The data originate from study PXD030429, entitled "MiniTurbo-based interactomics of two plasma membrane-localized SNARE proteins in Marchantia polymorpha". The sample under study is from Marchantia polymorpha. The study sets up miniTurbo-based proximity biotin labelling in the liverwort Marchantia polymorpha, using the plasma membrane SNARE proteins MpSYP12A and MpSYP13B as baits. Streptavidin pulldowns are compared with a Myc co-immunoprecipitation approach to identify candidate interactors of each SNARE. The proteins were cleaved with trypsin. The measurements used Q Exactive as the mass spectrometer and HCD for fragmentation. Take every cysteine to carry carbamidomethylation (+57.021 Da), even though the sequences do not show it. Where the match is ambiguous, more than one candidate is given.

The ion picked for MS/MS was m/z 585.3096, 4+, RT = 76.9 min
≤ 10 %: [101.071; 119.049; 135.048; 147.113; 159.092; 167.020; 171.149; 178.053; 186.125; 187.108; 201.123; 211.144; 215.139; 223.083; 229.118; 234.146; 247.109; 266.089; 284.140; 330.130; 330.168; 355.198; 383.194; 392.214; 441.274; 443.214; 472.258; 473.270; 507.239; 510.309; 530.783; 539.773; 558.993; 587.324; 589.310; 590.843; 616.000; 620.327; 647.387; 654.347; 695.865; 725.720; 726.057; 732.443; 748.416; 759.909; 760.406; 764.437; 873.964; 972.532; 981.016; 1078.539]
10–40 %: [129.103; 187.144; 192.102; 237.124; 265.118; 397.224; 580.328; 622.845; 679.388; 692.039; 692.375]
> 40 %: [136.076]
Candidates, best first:
1. YTLDVDLKNVVTNDKLDGTSK | 0.99
PTMs: none | Molecular formula: C101H168N26O37 | Calculated monoisotopic mass: 2337.2064 Da | Mass error: +1.2 ppm | Cleavages seen: 15 of 20 | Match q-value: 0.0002 | Protein match: 60S ribosomal protein L27 (AXG93_2278s1100, A0A176WHH2) | Protein positions: 85-105 | Neutral mass: 2337.209 Da | Order not shown by the fragments: D6-L7, N9-V10, T12-D14, G18-T19
Explained peaks: 136.076 immonium Y, 129.103 y1-H2O+, 237.124 a2+, 187.144 internal-TL-CO, 265.118 b2+, 692.375 y19+++ isotope, 692.039 y19+++, 229.118 internal-LD, 726.057 y20+++ isotope, 695.865 y13++, 1078.539 y10+, 392.214 y4+, 873.964 y16++, 201.123 internal-VT, 247.109 b2-H2O+, 589.310 y11++, 159.092 y3-H2O++, 654.347 y18+++, 620.327 y6+, 330.168 internal-TLD, 215.139 internal-TL, 981.016 y18++, 507.239 y5+, 616.000 y17+++, 147.113 y1+, 539.773 y10++, 330.130 internal-DVD, 725.720 y20+++, 760.406 y14++ isotope, 759.909 y14++, 234.146 y2+, 443.214 internal-LDVD, 748.416 y7+